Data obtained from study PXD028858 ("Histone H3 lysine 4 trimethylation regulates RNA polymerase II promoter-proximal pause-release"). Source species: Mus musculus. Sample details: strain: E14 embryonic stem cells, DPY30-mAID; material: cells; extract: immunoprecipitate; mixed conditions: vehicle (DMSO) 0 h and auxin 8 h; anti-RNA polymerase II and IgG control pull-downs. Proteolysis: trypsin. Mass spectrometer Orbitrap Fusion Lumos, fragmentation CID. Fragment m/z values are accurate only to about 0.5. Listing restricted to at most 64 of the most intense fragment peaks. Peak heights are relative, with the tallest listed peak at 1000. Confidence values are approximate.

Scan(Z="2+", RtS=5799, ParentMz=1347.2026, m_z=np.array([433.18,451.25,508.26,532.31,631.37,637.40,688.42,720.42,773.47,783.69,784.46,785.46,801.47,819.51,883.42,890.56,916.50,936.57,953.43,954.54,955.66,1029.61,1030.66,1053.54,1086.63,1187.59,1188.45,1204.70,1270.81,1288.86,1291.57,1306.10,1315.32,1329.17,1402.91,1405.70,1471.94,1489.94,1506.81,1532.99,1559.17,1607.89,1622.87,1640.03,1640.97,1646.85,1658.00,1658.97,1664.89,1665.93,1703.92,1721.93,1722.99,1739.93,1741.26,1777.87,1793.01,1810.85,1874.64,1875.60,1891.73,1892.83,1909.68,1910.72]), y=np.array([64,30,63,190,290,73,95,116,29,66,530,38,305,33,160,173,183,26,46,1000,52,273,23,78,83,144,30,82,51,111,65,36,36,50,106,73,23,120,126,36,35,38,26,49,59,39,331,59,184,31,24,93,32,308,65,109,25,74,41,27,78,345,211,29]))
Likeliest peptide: [+304.2071]-GAVVGIDLGTTNSC[+47.9847]VAVM[+15.9949]EGK[+304.2071]
Estimated confidence: 40%
Could also be: none
Observed mass: 2692.391 Da
Fragment ions:
433.18	b2
451.25	y1
508.26	y2
532.31	b3
631.37	b4
637.40	y3
688.42	b5
773.47	a6
784.46	y4
785.46	y4 13C
801.47	b6
883.42	y5
916.50	b7
936.57	y6-H2O
954.54	y6
955.66	y6 13C
1029.61	b8
1030.66	b8 13C
1053.54	y7
1086.63	b9
1187.59	b10 or y8-NH3
1204.70	y8
1270.81	b11-H2O
1288.86	b11
1291.57	y9
1402.91	b12
1405.70	y10
1471.94	b13-H2O
1489.94	b13
1506.81	y11
1607.89	y12
1622.87	b14-H2O
1640.97	b14
1646.85	y13-H2O
1664.89	y13
1665.93	y13 13C
1721.93	b15-H2O
1739.93	b15
1777.87	y14
1793.01	b16-H2O
1810.85	b16
1892.83	y15
1909.68	b17
1910.72	b17 13C